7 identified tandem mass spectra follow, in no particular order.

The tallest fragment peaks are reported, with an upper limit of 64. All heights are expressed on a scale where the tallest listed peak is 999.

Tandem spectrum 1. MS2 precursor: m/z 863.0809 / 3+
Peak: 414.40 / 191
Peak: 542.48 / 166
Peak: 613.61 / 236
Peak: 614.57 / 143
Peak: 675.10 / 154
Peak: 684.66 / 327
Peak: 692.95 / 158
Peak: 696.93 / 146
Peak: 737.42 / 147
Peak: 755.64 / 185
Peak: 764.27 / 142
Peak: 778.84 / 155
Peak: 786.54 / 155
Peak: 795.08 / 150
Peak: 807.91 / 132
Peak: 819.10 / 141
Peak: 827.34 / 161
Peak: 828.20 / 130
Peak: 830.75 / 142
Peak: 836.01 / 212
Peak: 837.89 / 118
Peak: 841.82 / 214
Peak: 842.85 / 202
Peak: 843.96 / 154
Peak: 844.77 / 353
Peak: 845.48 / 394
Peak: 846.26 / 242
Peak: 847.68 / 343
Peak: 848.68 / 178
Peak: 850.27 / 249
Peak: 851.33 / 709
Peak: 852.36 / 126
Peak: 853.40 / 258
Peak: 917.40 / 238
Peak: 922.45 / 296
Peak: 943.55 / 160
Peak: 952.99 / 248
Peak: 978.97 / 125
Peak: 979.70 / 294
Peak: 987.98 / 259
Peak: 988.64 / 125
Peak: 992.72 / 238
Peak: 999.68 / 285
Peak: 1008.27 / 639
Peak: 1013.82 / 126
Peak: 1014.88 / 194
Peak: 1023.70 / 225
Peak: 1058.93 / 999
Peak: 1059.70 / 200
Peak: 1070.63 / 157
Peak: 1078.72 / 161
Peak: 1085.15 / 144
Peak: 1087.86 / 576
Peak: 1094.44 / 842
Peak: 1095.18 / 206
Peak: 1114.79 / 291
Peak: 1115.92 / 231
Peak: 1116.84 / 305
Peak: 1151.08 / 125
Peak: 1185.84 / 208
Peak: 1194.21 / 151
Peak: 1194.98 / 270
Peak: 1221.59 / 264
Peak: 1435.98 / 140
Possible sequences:
- LSSLATGDGNHVSYADEDAAAQGPLK | 99%
Mass error: +0.4 ppm
Order taken from the database: L1-S2, S3-L4, G7-V12, E17-D18, G23-K26
Peak annotations: y4 414.40; y5 542.48; y6 613.61; y7 684.66; y8 755.64; y10 999.68; y11 1114.79; y12 1185.84; y13(2+) 675.10; y14 1435.98; y20(2+) 1008.27; y21(2+) 1058.93; y22(2+) 1094.44; y24(2+) 1194.21; b16(2+) 795.08; b18(2+) 917.40; b21(2+) 1023.70; b22(2+) 1087.86; b21-H2O(2+) 1014.88; b22-H2O(2+) 1078.72; y11+i 1115.92

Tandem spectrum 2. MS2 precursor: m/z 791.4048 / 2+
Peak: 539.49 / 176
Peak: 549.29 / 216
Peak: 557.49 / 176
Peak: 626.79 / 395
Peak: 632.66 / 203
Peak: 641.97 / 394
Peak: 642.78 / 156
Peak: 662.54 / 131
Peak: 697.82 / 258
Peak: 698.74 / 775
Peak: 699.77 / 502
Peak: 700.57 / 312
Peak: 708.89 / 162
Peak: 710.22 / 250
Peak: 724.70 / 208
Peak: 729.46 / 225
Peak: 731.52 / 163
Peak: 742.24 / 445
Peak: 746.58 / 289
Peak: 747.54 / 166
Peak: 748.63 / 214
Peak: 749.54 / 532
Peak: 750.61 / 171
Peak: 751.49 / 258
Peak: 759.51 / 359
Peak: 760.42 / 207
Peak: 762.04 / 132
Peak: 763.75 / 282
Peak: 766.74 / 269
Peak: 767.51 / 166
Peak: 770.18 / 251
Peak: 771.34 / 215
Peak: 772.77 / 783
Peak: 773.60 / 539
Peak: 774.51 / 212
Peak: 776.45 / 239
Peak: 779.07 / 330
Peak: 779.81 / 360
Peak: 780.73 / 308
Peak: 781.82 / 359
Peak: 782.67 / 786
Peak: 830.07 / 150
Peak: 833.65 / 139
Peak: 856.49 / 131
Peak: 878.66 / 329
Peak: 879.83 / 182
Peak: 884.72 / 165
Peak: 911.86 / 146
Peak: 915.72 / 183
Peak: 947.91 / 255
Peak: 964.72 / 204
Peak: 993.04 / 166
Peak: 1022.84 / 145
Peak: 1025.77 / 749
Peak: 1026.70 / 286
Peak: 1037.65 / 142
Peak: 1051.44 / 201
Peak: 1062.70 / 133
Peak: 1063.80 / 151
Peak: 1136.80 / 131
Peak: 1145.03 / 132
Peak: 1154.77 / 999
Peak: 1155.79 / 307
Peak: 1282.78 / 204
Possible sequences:
- VSLKEFESIEGTDK | 99%
Mass error: +1.1 ppm
Order taken from the database: E10-K14
Peak annotations: y5 549.29; y6 662.54; y7 749.54; y8 878.66; y9 1025.77; y10 1154.77; y11 1282.78; y11(2+) 641.97; y12(2+) 698.74; y13(2+) 742.24; b5 557.49; b7 833.65; y7-H2O 731.52; b5-H2O 539.49; precursor-H2O(2+) 782.67; y7+i 750.61; y8+i 879.83; y9+i 1026.70; y10+i 1155.79

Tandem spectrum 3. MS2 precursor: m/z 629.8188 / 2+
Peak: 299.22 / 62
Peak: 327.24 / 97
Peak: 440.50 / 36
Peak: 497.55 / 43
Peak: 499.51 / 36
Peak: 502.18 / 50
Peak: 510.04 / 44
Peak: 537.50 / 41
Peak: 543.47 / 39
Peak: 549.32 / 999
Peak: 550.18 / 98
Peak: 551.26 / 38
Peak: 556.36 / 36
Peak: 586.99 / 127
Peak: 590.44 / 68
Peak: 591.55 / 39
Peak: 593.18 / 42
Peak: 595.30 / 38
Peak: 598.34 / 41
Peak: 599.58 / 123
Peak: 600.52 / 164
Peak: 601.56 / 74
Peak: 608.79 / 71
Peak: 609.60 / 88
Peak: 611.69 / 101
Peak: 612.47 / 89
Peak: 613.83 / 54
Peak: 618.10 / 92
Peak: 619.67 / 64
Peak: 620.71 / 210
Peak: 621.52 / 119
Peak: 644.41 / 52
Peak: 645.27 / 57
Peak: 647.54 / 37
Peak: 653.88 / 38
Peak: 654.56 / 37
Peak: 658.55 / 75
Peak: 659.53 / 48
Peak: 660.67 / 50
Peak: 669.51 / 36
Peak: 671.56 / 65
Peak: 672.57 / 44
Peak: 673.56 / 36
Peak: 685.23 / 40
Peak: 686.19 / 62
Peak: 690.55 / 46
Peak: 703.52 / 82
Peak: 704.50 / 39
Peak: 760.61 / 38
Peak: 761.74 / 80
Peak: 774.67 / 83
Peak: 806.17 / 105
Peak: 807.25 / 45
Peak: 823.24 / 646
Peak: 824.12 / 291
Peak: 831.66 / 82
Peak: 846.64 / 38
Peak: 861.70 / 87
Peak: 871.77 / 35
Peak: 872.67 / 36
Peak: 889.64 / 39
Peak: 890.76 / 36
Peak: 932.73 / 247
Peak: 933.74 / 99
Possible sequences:
- YYASAIELSGGK | 90%
Mass error: -0.8 ppm
Order taken from the database: E7-K12
Peak annotations: y6 590.44; y7 703.52; y8 774.67; y9 861.70; y10 932.73; b2 327.24; b5 556.36; b6 669.51; y7+i 704.50; y10+i 933.74

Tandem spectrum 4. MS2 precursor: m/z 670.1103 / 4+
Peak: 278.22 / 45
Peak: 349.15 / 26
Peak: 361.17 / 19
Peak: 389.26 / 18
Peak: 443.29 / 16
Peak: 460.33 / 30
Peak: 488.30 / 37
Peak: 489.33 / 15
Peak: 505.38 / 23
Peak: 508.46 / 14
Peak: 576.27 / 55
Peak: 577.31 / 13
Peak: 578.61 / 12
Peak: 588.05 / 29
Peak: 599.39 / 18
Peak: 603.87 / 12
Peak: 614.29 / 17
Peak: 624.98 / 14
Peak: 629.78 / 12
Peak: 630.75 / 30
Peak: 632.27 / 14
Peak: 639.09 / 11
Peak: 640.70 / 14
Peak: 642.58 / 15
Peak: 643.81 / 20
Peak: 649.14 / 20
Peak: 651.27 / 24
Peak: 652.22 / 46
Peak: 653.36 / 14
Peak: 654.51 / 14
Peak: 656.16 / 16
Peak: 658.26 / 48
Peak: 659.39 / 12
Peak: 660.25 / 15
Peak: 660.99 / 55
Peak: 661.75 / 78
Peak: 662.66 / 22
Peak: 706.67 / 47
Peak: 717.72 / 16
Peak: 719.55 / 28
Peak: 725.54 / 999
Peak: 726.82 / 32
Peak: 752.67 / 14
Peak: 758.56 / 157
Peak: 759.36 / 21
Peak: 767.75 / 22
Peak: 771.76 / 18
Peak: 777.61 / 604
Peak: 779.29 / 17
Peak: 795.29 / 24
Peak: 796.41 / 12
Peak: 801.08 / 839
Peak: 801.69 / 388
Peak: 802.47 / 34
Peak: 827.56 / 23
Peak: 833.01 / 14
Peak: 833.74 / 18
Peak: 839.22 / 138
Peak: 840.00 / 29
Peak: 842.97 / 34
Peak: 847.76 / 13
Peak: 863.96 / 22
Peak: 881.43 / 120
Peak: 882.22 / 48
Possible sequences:
- YNAGVGINKPEFTAAVVVADKGDTLK | 90%
Mass error: -0.1 ppm
Order taken from the database: G4-V5, G6-K9, P10-T13, A14-K26
Peak annotations: y13(2+) 643.81; y17(2+) 881.43; y21(3+) 725.54; y24(3+) 801.08; y25(3+) 839.22; b2 278.22; b3 349.15; b5 505.38; b5-NH3 488.30; b5-NH3+i 489.33

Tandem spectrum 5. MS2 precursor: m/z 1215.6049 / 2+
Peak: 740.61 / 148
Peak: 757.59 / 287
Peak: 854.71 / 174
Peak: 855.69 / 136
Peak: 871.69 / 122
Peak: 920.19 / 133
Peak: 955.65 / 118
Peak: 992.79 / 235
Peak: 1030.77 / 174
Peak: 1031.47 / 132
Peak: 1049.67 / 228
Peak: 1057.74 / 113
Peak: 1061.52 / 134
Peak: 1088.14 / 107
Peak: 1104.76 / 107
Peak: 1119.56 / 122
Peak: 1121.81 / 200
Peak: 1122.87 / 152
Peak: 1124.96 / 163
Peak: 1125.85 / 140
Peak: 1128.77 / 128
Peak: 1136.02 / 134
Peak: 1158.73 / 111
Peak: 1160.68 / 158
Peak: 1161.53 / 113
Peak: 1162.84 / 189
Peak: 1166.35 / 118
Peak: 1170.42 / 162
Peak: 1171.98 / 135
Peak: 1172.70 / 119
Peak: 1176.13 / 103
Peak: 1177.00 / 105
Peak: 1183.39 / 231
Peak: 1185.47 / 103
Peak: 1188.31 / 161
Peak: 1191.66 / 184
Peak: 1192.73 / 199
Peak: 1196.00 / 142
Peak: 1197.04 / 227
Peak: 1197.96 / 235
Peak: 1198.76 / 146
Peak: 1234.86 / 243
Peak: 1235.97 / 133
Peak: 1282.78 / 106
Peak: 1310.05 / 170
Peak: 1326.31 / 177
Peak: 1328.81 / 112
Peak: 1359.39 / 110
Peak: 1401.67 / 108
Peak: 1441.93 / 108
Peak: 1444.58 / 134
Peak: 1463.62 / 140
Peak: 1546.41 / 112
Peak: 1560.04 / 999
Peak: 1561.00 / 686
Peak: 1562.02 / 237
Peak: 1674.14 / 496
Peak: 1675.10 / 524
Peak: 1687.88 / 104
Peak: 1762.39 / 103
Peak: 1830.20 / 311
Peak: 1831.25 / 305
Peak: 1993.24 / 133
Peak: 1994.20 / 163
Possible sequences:
- NPLLYGVNPEVLETDETLEER | 90%
Mass error: -0.4 ppm
Order taken from the database: N1-L4, G6-V7, P9-V11, T14-R21
Peak annotations: y8 992.79; y9 1121.81; y10 1234.86; y13 1560.04; y14 1674.14; y16 1830.20; y17 1993.24; b7 757.59; b8 871.69; b11 1197.04; b12 1310.05; y9-NH3 1104.76; b7-NH3 740.61; b8-NH3 854.71; y9+i 1122.87; y10+i 1235.97; y13+i 1561.00; y14+i 1675.10; y16+i 1831.25; y17+i 1994.20

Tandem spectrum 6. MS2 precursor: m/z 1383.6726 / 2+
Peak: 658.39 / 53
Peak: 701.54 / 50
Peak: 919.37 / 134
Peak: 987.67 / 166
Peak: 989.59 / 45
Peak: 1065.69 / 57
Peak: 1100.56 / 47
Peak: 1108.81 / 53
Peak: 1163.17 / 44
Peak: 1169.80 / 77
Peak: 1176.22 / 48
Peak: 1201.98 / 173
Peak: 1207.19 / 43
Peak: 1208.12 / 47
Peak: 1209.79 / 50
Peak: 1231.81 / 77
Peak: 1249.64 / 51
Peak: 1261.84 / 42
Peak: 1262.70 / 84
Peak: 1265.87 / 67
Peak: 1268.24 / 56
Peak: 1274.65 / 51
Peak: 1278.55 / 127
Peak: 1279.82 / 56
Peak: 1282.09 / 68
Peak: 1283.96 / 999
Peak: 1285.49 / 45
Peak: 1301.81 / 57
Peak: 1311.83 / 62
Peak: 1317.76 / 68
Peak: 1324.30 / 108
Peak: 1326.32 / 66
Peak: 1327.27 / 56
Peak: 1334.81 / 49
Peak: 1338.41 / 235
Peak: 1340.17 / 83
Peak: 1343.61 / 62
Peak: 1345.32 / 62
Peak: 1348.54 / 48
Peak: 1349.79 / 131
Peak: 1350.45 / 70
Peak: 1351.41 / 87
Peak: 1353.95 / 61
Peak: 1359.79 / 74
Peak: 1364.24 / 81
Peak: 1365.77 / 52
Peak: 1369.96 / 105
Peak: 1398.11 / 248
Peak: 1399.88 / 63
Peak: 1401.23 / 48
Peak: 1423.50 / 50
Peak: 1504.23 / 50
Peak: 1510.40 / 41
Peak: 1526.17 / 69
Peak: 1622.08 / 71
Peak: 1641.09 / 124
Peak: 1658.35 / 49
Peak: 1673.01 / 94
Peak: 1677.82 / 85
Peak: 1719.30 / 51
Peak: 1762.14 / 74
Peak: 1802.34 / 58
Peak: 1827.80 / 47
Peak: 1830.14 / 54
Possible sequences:
- AEPPSVVEESTDQPVTLAEEPASIDR | 90%
Mass error: +2.3 ppm
Order taken from the database: P3-T11, P14-V15, T16-L17, A18-R26
Peak annotations: y9 987.67; y11 1201.98; y13 1398.11; y14 1526.17; y15 1641.09; y24(2+) 1283.96; y25(2+) 1348.54; b13 1369.96; b11-H2O 1108.81; b17-H2O 1762.14

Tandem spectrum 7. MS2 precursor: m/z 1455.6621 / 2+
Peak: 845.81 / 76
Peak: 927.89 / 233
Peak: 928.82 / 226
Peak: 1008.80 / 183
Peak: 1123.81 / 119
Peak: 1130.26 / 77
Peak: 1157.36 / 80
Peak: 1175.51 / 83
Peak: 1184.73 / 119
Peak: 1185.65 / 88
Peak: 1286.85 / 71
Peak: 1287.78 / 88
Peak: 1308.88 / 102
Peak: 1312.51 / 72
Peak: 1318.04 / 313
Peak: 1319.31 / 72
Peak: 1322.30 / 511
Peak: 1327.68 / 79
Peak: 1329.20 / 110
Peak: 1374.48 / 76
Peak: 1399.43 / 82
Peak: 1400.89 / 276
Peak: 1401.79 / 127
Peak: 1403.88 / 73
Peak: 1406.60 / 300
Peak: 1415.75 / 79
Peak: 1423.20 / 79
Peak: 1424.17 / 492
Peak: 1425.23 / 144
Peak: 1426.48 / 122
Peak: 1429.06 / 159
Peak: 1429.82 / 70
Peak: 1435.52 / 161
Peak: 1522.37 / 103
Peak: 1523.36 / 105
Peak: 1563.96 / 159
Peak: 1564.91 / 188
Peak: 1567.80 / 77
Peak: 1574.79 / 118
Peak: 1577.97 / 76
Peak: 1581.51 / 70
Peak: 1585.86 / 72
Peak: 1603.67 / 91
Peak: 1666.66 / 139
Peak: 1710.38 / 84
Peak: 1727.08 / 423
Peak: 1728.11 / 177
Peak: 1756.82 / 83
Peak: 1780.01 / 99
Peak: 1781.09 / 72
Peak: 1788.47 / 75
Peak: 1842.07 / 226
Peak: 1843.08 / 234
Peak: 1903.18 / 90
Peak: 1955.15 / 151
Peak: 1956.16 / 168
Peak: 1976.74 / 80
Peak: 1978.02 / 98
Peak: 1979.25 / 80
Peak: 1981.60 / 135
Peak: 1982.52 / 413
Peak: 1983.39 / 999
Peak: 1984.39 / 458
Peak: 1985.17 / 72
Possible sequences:
- VPSTPVEM[Oxidation]VLDYYNYDYEFAEPPR | 90%
Mass error: -0.3 ppm
Order taken from the database: P2-V9, E18-R24
Peak annotations: y7 845.81; y8 1008.80; y9 1123.81; y10 1286.85; y11 1400.89; y12 1563.96; y13 1727.08; y14 1842.07; y15 1955.15; y23(2+) 1406.60; b11 1184.73; b16 1903.18; b11+i 1185.65; y11+i 1401.79; y12+i 1564.91; y13+i 1728.11; y14+i 1843.08; y15+i 1956.16

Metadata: Sample source (organism): Selaginella moellendorffii. For digestion, trypsin was used. The experiment used Orbitrap Fusion Lumos as its mass spectrometer. MS2 resolution: low (0.5 m/z tolerance).